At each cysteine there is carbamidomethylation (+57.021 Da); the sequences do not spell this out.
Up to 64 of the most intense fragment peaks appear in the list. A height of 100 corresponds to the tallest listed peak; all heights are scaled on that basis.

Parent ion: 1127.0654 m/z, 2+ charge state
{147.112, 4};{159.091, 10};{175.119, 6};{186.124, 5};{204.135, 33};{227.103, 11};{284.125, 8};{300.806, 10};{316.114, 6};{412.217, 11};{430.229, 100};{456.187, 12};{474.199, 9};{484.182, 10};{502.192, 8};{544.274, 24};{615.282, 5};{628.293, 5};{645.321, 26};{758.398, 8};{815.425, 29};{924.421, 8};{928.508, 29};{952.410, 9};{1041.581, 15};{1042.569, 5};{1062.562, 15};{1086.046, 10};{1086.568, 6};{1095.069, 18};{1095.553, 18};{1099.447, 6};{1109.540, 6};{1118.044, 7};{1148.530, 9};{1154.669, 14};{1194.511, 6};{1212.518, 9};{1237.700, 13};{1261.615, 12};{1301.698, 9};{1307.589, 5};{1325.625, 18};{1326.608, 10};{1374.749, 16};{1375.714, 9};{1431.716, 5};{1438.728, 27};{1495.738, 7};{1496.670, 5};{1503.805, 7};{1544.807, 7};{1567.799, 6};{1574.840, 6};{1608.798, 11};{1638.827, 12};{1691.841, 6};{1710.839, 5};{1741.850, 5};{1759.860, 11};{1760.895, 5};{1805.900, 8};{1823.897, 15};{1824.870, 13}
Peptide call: EEGWLAEHM[Oxidation]LILGITNPEGK 99%
Mods: oxidation on M9 | Chemical formula: C100H157N25O32S | Intensity explained: 78% | Bonds covered: 16 of 19 | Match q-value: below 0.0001 | From protein: Phosphoenolpyruvate carboxykinase, cytosolic [GTP] (Pck1, P07379) | Species: Rattus norvegicus
Matched peaks:
{147.112, 4} = y1;{159.091, 10} = immonium W;{175.119, 6} = ?;{186.124, 5} = y2-H2O;{204.135, 33} = y2;{227.103, 11} = internal-PE;{284.125, 8} = internal-PEG;{300.806, 10} = ?;{316.114, 6} = b3;{412.217, 11} = y4-H2O;{430.229, 100} = y4;{456.187, 12} = ?;{474.199, 9} = a4;{484.182, 10} = b4-H2O;{502.192, 8} = b4;{544.274, 24} = y5;{615.282, 5} = b5;{628.293, 5} = y6-NH3;{645.321, 26} = y6;{758.398, 8} = y7;{815.425, 29} = y8;{924.421, 8} = a8;{928.508, 29} = y9;{952.410, 9} = b8;{1041.581, 15} = y10;{1042.569, 5} = ?;{1062.562, 15} = y19++;{1086.046, 10} = ?;{1086.568, 6} = ?;{1095.069, 18} = precursor-CH4SO++;{1095.553, 18} = ?;{1099.447, 6} = b9;{1109.540, 6} = ?;{1118.044, 7} = precursor-H2O++;{1148.530, 9} = b10-CH4SO;{1154.669, 14} = y11;{1194.511, 6} = b10-H2O;{1212.518, 9} = b10;{1237.700, 13} = ?;{1261.615, 12} = b11-CH4SO;{1301.698, 9} = y12;{1307.589, 5} = b11-H2O;{1325.625, 18} = b11;{1326.608, 10} = ?;{1374.749, 16} = ?;{1375.714, 9} = ?;{1431.716, 5} = b13-CH4SO;{1438.728, 27} = b12;{1495.738, 7} = b13;{1496.670, 5} = ?;{1503.805, 7} = y14-CH4SO;{1544.807, 7} = b14-CH4SO;{1567.799, 6} = y14;{1574.840, 6} = ?;{1608.798, 11} = b14;{1638.827, 12} = y15;{1691.841, 6} = b15-H2O;{1710.839, 5} = ?;{1741.850, 5} = ?;{1759.860, 11} = ?;{1760.895, 5} = ?;{1805.900, 8} = b16-H2O;{1823.897, 15} = b16;{1824.870, 13} = ?

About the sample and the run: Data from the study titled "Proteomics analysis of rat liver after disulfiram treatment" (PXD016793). The biological material was derived from Rattus norvegicus. Conditions of this sample: strain: Sprague-Dawley; material: liver; treatment: disulfiram; dose: 100 mg/kg body weight; medium: standard diet; time: 12 weeks. Protease: trypsin. MS2 spectra: HCD, acquired on Q Exactive.